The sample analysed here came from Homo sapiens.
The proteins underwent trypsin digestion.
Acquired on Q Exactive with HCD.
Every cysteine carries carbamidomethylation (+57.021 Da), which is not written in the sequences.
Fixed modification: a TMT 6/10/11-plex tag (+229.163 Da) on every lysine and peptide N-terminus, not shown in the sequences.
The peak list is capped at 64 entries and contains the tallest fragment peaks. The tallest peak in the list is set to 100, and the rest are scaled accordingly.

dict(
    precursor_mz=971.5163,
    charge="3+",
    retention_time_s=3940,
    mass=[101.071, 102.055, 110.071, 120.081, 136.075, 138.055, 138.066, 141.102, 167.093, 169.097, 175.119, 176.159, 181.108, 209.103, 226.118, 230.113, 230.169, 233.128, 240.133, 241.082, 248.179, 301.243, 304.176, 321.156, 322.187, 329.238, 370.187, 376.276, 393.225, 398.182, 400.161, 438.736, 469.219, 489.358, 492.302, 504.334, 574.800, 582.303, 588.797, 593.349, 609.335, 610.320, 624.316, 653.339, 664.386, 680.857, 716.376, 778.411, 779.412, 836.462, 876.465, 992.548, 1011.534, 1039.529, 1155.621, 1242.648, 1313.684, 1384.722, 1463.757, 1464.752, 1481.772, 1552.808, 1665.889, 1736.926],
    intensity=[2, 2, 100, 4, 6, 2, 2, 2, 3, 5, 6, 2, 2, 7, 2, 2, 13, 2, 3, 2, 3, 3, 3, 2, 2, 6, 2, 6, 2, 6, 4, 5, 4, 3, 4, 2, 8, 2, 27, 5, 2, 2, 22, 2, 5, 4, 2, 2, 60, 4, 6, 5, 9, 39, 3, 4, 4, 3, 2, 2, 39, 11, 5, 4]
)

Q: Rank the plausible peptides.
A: VYTADPYHALAPAASYGVGAVASLYR (prob. 0.90)

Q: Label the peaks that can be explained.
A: {"y1+": 175.119, "y5+": 609.335, "y8+": 836.462, "y10+": 992.548, "y11+": 1155.621, "y12+": 1242.648, "y13+": 1313.684, "y14+": 1384.722, "y15+": 1481.772, "y16+": 1552.808, "y17+": 1665.889, "y18+": 1736.926, "b1+": 329.238, "b2+": 492.302, "b3+": 593.349, "b4+": 664.386, "b5+": 779.412, "b6+": 876.465, "b7+": 1039.529, "b8++": 588.797, "b9++": 624.316, "b10++": 680.857, "b11++": 716.376, "y2-NH3+": 321.156, "y15-H2O+": 1463.757, "y15-NH3+": 1464.752, "a1+": 301.243, "a7+": 1011.534, "internal AP-CO": 141.102, "internal AP": 169.097, "internal HA-CO": 181.108, "internal HA": 209.103, "internal AAS": 230.113, "internal APA": 240.133, "internal HAL": 322.187, "internal HALA": 393.225, "internal PYH": 398.182, "internal PYHA": 469.219, "internal PYHAL": 582.303, "internal PYHALA": 653.339, "immonium H": 110.071, "immonium Y": 136.075, "cleaved tag": 230.169}

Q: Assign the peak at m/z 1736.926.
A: m/z 1736.926: y18+, the last 18 residues (ALAPAASYGVGAVASLYR), charge 1+.

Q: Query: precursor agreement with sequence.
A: The error is +6.8 ppm, given a calculated m/z of 971.5097.

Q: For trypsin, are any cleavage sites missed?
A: No missed sites.